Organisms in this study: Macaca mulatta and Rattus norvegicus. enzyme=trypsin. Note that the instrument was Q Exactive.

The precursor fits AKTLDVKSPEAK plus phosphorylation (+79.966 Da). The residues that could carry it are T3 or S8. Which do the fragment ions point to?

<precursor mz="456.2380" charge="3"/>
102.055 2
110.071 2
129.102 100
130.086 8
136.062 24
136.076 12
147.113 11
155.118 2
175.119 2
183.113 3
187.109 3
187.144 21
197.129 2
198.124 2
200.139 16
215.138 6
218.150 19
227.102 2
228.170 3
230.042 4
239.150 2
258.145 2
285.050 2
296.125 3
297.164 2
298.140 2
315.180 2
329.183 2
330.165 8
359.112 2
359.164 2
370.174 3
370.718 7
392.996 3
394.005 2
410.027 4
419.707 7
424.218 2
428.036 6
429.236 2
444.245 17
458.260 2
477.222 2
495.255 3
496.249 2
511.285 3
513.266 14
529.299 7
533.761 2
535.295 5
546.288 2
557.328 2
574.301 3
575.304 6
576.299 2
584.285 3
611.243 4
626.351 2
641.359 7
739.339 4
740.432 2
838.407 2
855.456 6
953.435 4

The modification resides on S8; written in full, AKTLDVKS(ph)PEAK. Modification at S8 explains y7(2+) at 419.707, b5 at 529.299 and y6 at 739.339; modification at T3 does not.

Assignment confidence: very high
Fragment annotation: 102.06 imm. E, 129.10 y1-H2O, 130.09 y1-NH3, 147.11 y1, 183.11 b2-NH3, 200.14 b2, 218.15 y2, 298.14 internal PEA, 329.18 y3-H2O, 330.17 y3-NH3, 370.17 y6(2+), 370.72 y7-H3PO4(2+), 419.71 y7(2+), 429.24 internal TLDV, 444.25 y4, 458.26 internal KTLD, 477.22 y8(2+), 511.29 b5-H2O, 513.27 y5-H3PO4, 529.30 b5, 533.76 y9(2+), 535.30 y10-H3PO4(2+), 584.29 y10(2+), 611.24 y5, 641.36 y6-H3PO4, 739.34 y6, 740.43 y7-H3PO4, 838.41 y7, 855.46 y8-H3PO4, 953.44 y8